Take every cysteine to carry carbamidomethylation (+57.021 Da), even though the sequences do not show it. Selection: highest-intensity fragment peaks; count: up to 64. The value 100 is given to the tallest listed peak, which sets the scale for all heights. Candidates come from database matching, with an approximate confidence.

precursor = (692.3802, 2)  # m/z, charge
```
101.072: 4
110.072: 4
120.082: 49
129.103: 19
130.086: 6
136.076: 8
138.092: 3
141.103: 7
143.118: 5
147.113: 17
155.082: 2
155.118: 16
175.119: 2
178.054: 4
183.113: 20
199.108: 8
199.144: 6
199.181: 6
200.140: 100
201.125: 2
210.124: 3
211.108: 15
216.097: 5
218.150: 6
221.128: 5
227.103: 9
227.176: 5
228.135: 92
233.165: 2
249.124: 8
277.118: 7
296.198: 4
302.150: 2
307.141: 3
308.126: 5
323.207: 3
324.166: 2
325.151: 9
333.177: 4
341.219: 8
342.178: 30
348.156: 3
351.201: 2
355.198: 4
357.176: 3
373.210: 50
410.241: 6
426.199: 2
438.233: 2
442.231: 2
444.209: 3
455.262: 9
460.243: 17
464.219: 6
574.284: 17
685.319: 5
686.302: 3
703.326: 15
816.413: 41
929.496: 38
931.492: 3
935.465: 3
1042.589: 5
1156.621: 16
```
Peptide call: NLNIILENSPEK (99%)
Precursor mass error: +3.8 ppm
Matched intensity: 73%
Backbone bonds with an ion: 9 of 11
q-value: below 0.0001
Observed mass: 1382.746 Da
Order not shown by the fragments: N1-L2, P10-E11
Identified fragments: y1 (147.113); y3 (373.210); y4 (460.243); y5 (574.284); y6 (703.326); y7 (816.413); y8 (929.496); y9 (1042.589); y10 (1156.621); b2 (228.135); b3 (342.178); b4 (455.262); y1-H2O (129.103); y1-NH3 (130.086); y3-H2O (355.198); y4-H2O (442.231); y6-H2O (685.319); y6-NH3 (686.302); b2-H2O (210.124); b2-NH3 (211.108); b3-H2O (324.166); b3-NH3 (325.151); b4-NH3 (438.233); a2 (200.140); internal PE-CO (199.108); internal II-CO (199.181); internal PE (227.103); internal II (227.176); internal LNI (341.219); internal LEN (357.176); internal LENS (444.209)

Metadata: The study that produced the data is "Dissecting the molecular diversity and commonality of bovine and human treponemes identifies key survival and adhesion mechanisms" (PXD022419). Conditions of this sample: material: cell pellet. Protease used: trypsin. Source instrument: Q Exactive.